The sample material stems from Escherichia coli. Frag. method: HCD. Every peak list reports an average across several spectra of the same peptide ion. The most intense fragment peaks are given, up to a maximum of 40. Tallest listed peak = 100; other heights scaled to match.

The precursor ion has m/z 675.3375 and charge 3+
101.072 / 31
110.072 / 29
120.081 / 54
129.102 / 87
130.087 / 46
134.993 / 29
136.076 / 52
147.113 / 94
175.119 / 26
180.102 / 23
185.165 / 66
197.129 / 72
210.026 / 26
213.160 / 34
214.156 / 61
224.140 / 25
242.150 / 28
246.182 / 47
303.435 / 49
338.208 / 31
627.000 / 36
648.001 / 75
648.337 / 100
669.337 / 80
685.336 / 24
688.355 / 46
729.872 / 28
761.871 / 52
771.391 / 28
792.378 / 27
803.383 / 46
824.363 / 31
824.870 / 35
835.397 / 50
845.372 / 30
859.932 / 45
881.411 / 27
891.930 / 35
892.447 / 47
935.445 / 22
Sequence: QLLM[+15.9949]M[+15.9949]SGFDRYYQIVK [high, 90%]
Molecular formula: C91H142N22O26S2
Monoisotopic mass: 2022.9907 Da
Explained intensity: 64%
Cleavages seen: 6 of 15
Source protein: Aspartate--tRNA ligase (aspS, P21889)
Protein positions: 199-214
Order not shown by the fragments: Q1-L2, S6-I14
Identified fragments: 101.072 is a1 | 120.081 is immonium F | 129.102 is y1-H2O | 130.087 is y1-NH3 | 136.076 is immonium Y | 147.113 is y1 | 185.165 is internal IV-CO | 213.160 is internal IV | 214.156 is a2 | 224.140 is b2-H2O | 242.150 is b2 | 246.182 is y2 | 338.208 is b3-NH3 | 669.337 is parent-H2O³⁺ | 688.355 is y11²⁺ | 729.872 is y12-CH4SO²⁺ | 761.871 is y12²⁺ | 803.383 is y13-CH4SO²⁺ | 824.363 is b13-H2O²⁺ | 824.870 is b13-H2O²⁺+i | 835.397 is y13²⁺ | 859.932 is y14-CH4SO²⁺ | 881.411 is b14-NH3²⁺ | 891.930 is y14²⁺